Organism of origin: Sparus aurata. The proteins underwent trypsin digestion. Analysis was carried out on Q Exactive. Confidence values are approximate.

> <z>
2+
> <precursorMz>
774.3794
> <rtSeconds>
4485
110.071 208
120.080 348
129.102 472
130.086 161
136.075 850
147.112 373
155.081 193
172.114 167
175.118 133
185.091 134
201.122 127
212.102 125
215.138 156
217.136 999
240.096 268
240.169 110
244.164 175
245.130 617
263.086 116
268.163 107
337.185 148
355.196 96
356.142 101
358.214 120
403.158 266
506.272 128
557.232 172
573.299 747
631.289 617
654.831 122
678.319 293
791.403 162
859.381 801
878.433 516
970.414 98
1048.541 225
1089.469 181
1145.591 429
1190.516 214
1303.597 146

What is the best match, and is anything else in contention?
(pyro)-QQYPGLSIGDC(cam)AKK
Reliability: almost certain

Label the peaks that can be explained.
y1: 147.11
y4: 506.27
y6: 678.32
y7: 791.40
y8: 878.43
y10: 1048.54
y11: 1145.59
y11²⁺: 573.30
y12²⁺: 654.83
b2: 240.10
b3: 403.16
b5: 557.23
y1-H2O: 129.10
y1-NH3: 130.09
a2: 212.10
internal-PG: 155.08
internal-LS: 201.12
internal-PGL: 268.16
internal-PGLS: 355.20
imm. Y: 136.08

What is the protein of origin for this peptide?
High mobility group protein B2 (hmgb2b, A0A671UKL0), residues 117 to 130.

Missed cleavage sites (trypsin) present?
1, C-terminal to K13.

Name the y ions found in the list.
y1, y4, y6, y7, y8, y10, y11 and y12.

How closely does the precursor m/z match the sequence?
The calculated m/z comes out at 774.3798, for an error of -0.5 ppm.